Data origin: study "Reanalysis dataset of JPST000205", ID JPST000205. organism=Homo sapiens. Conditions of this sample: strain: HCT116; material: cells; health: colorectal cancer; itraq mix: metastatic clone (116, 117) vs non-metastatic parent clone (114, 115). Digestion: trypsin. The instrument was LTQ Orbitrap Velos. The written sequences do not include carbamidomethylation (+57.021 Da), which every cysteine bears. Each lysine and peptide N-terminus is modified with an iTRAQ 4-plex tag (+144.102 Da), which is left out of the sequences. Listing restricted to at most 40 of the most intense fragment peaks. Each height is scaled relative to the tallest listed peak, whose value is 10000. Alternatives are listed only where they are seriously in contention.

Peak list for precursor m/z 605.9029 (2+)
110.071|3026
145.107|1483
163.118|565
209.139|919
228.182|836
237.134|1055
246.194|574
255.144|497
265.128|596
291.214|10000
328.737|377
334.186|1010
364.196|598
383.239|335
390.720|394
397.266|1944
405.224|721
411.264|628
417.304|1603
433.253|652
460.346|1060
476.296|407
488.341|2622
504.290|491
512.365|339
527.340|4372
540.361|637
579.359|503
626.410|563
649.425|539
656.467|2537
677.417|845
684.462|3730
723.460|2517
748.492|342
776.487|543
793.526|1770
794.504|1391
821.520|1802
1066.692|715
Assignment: KAPVHVK
Probability: 99%
Mods: only the fixed ones | Calculated monoisotopic mass: 1209.7923 Da | Matched intensity: 78% | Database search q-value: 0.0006 | Species: Homo sapiens | Measured neutral mass: 1209.791 Da | Residues the ladder does not order: none
Peak identities:
110.071|3026 <immonium H>
145.107|1483 <cleaved tag>
163.118|565 <?>
209.139|919 <internal-VH-CO>
228.182|836 <?>
237.134|1055 <internal-VH>
246.194|574 <?>
255.144|497 <?>
265.128|596 <?>
291.214|10000 <y1+>
328.737|377 <?>
334.186|1010 <internal-PVH>
364.196|598 <?>
383.239|335 <?>
390.720|394 <?>
397.266|1944 <?>
405.224|721 <internal-APVH>
411.264|628 <b5++>
417.304|1603 <b1+>
433.253|652 <internal-PVHV>
460.346|1060 <a2+>
476.296|407 <?>
488.341|2622 <b2+>
504.290|491 <?>
512.365|339 <?>
527.340|4372 <y3+>
540.361|637 <?>
579.359|503 <?>
626.410|563 <y4+>
649.425|539 <?>
656.467|2537 <a4+>
677.417|845 <?>
684.462|3730 <b4+>
723.460|2517 <y5+>
748.492|342 <?>
776.487|543 <?>
793.526|1770 <a5+>
794.504|1391 <y6+>
821.520|1802 <b5+>
1066.692|715 <?>